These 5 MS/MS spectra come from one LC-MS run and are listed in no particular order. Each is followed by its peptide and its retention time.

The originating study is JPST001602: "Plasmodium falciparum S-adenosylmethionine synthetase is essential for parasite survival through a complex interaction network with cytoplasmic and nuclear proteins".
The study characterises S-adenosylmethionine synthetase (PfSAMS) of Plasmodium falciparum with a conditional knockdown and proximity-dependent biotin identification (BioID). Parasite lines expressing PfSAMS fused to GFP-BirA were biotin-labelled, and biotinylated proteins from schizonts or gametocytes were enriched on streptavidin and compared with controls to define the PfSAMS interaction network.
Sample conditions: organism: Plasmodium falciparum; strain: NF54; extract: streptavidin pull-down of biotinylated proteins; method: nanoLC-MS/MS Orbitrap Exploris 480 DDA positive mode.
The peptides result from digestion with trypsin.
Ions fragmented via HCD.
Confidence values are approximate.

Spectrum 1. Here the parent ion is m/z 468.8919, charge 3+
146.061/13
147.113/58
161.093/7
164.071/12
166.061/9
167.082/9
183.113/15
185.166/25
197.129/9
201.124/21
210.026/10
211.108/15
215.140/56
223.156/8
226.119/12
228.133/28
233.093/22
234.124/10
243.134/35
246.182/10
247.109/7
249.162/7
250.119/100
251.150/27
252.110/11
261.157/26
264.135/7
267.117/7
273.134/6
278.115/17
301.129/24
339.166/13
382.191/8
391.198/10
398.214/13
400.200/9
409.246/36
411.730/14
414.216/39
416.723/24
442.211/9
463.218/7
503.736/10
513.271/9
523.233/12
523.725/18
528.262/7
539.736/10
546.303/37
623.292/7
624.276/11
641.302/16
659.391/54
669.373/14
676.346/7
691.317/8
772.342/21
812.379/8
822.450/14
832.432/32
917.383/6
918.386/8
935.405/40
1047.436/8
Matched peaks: 147.113 = y1 | 215.140 = a2 | 243.134 = b2 | 261.157 = y2 | 398.214 = y3 | 463.218 = parent-NH3³⁺ | 523.233 = y8-H2O²⁺ | 523.725 = y8-NH3²⁺ | 623.292 = y5-H2O | 624.276 = y5-NH3 | 641.302 = y5 | 772.342 = y6 | 918.386 = y7-NH3 | 935.405 = y7
Peptide call: LEVQYMQDHNK - 99%
Another precursor seems to contribute: NYLHYVK (2+), giving 246.182 = y2 | 278.115 = b2 | 391.198 = b3 | 409.246 = y3 | 546.303 = y4 | 659.391 = y5 | 691.317 = b5 | 822.450 = y6
Recorded at 19.9 min

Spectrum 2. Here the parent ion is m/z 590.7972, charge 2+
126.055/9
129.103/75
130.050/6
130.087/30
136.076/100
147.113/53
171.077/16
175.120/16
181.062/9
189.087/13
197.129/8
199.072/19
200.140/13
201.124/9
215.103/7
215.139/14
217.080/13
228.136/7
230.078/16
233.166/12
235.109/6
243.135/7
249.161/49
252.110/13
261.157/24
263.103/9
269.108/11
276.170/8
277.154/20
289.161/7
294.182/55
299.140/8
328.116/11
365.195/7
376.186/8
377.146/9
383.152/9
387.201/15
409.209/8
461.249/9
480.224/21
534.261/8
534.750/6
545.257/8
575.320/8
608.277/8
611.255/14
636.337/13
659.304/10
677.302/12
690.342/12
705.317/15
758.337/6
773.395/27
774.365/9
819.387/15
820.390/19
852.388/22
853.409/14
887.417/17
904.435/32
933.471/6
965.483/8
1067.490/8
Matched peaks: 129.103 = y1-H2O | 130.087 = y1-NH3 | 136.076 = imm. Y | 147.113 = y1 | 200.140 = internal NI-CO | 228.136 = internal NI | 235.109 = internal DF-CO | 249.161 = a2 | 252.110 = internal HN | 263.103 = internal DF | 269.108 = internal MH | 276.170 = y2-H2O | 277.154 = b2 | 294.182 = y2 | 365.195 = internal HNI | 383.152 = internal MHN | 387.201 = y6²⁺ | 409.209 = y3 | 480.224 = internal HNID | 534.261 = y8²⁺ | 545.257 = b4 | 636.337 = y5 | 659.304 = b5 | 773.395 = y6 | 887.417 = b7 | 904.435 = y7 | 1067.490 = y8
Peptide call: LYMHNIDFK - 99%
Another precursor seems to contribute: ESELFDNIEDAKDNK (3+), giving 217.080 = b2 | 261.157 = y2 | 376.186 = y3 | 575.320 = y5 | 690.342 = y6 | 819.387 = y7
Recorded at 25.5 min

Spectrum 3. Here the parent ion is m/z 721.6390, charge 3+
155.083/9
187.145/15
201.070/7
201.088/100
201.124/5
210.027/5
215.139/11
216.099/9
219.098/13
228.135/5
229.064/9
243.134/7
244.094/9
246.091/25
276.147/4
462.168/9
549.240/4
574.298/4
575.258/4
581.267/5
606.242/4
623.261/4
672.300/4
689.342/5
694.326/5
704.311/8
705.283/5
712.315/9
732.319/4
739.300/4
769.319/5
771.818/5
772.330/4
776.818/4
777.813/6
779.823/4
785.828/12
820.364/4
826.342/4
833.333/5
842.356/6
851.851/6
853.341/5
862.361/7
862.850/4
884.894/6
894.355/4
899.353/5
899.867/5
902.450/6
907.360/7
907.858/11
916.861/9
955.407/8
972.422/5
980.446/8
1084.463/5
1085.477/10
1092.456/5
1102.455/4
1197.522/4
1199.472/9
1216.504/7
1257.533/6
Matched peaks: 187.145 = internal TI-CO | 201.088 = y2-H2O | 215.139 = internal TI | 216.099 = internal NT | 219.098 = y2 | 229.064 = b2-NH3 | 243.134 = internal IE | 244.094 = internal NE | 246.091 = b2 | 462.168 = b4 | 575.258 = b5 | 712.315 = b6 | 776.818 = b13-H2O²⁺ | 785.828 = b13²⁺ | 826.342 = b7 | 842.356 = y14-H2O²⁺ | 899.867 = y15-H2O²⁺ | 907.360 = b15-H2O²⁺ | 907.858 = b15-NH3²⁺ | 955.407 = b8 | 1084.463 = b9 | 1199.472 = b10
Peptide call: MNTDIHNEEDKNEC(cam)TIEA - 99%
Recorded at 19.7 min

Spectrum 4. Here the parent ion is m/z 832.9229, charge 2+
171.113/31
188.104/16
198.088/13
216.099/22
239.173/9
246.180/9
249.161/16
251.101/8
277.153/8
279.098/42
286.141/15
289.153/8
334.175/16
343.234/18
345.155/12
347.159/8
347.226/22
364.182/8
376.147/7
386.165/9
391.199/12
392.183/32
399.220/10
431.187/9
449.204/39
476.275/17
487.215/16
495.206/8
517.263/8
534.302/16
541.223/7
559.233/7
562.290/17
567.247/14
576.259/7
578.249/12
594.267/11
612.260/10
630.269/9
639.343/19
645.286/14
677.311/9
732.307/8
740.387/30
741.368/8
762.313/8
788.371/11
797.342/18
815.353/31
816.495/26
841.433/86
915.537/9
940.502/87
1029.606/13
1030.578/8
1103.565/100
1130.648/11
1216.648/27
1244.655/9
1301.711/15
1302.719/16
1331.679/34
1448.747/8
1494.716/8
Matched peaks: 171.113 = b2 | 246.180 = y2 | 249.161 = internal LY-CO | 251.101 = internal YD-CO | 277.153 = internal LY | 279.098 = internal YD | 334.175 = b3 | 347.226 = y3 | 392.183 = internal LYD | 431.187 = b4-H2O | 449.204 = b4 | 476.275 = y4 | 495.206 = internal TTYE | 562.290 = b5 | 639.343 = y5 | 740.387 = y6 | 841.433 = y7 | 940.502 = y8 | 1103.565 = y9 | 1216.648 = y10 | 1331.679 = y11
Peptide call: GLYDLYVTTYETVK - 90%
Recorded at 35.8 min

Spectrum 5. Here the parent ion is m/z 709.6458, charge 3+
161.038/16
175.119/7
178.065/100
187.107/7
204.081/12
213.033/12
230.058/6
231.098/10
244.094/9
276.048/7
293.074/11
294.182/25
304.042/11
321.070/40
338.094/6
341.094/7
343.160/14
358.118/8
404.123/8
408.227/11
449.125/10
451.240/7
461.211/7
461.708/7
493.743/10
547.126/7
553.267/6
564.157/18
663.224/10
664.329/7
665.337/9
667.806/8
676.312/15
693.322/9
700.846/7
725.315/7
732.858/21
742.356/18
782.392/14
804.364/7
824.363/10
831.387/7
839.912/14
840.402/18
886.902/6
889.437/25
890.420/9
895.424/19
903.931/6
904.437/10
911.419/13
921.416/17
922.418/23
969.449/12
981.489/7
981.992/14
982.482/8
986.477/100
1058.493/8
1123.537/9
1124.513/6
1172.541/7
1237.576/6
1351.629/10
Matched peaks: 244.094 = internal QD | 293.074 = a2 | 294.182 = y2 | 321.070 = b2 | 343.160 = internal QDV | 404.123 = internal C(cam)QD | 408.227 = y3 | 449.125 = b3 | 493.743 = y8²⁺ | 547.126 = b4-NH3 | 564.157 = b4 | 663.224 = b5 | 667.806 = y11-NH3²⁺ | 676.312 = y11²⁺ | 732.858 = y12²⁺ | 742.356 = y6 | 782.392 = y13²⁺ | 831.387 = y14-NH3²⁺ | 839.912 = y14²⁺ | 895.424 = y15-NH3²⁺ | 903.931 = y15²⁺ | 904.437 = y15²⁺+i | 969.449 = y8-NH3 | 986.477 = y8 | 1123.537 = y9 | 1237.576 = y10 | 1351.629 = y11
Peptide call: C(cam)C(cam)QDVINNHPFGNYNFK - 99%
Recorded at 27.3 min